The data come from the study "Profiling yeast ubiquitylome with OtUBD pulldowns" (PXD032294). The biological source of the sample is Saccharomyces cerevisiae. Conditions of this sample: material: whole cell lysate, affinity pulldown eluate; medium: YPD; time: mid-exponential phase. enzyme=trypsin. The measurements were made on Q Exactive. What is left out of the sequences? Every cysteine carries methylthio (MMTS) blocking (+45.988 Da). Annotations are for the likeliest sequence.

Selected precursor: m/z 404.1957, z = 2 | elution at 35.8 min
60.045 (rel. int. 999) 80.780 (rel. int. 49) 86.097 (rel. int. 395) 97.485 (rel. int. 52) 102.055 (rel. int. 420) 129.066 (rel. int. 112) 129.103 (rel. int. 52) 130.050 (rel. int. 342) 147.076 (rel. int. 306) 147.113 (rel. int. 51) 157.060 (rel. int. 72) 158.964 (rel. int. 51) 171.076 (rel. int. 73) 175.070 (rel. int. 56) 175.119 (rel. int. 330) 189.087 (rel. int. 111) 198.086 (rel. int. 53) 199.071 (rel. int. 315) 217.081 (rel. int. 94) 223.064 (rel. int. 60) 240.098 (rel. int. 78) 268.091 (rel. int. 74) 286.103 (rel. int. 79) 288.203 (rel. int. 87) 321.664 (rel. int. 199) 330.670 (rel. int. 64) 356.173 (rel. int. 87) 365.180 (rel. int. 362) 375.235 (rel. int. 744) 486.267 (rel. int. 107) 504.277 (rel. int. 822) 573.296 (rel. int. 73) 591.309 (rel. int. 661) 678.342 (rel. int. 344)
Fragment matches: 60.045 = imm(S), 504.277 = y4, 375.235 = y3, 591.309 = y5, 102.055 = a1, 86.097 = imm(L/I), 678.342 = y6, 130.050 = b1, 175.119 = y1, 199.071 = b2-H2O, 147.076 = int(SS-CO), 189.087 = a2, 486.267 = y4-H2O, 217.081 = b2, 288.203 = y2, 286.103 = b3-H2O, 573.296 = y5-H2O, 157.060 = int(SS-H2O), 330.670 = y6-H2O^2, 175.070 = int(SS)
Match: [Acetyl]-SSSESIR
Match confidence: firm
Mods: acetylation on the N-terminus
Chemical formula: C31H54N10O15
Monoisotopic mass: 806.3770 Da
Mass error: -0.2 ppm
Cleavages seen: 6 of 6
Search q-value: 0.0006
From protein: Adenylate kinase (ADK1, P07170)
Order not shown by the fragments: none